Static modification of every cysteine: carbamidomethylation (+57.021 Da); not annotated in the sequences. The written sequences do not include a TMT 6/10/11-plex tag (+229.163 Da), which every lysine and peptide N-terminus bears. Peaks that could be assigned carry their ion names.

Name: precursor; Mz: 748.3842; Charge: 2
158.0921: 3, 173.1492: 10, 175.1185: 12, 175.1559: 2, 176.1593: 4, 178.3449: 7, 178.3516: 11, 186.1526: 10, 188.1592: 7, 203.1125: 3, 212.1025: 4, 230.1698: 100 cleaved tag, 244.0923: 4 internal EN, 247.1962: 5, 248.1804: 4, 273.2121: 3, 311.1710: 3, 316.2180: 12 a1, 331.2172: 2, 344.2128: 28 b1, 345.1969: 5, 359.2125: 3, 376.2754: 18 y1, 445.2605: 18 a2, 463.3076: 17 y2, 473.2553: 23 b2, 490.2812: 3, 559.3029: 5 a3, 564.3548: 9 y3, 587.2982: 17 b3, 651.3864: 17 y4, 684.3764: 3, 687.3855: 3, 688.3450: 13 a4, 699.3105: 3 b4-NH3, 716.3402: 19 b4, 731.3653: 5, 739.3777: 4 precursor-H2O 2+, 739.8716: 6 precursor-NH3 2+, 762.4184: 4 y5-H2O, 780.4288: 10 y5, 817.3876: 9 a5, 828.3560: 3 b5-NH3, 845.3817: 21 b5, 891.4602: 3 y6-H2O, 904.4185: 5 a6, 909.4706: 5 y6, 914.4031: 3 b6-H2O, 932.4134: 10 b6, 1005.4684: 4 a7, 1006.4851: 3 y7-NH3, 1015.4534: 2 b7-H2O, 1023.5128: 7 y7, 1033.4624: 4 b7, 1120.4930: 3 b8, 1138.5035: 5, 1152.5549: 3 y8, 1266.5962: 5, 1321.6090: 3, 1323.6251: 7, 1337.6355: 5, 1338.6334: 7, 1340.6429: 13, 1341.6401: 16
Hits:
* NENEESTSK	0.99
PTMs: only the fixed ones | Error: -1.9 ppm | Observed mass: 1494.754 Da | Stretches of unproven order: none

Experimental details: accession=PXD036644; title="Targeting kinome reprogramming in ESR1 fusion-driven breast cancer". Organisms in this study: Homo sapiens and Mus musculus. Recorded for this sample: material: patient-derived xenograft tumor; clinical group: ER-positive breast cancer; fraction: 05. The sample was digested using trypsin. The instrument in this experiment was LTQ Orbitrap; ions were fragmented by HCD.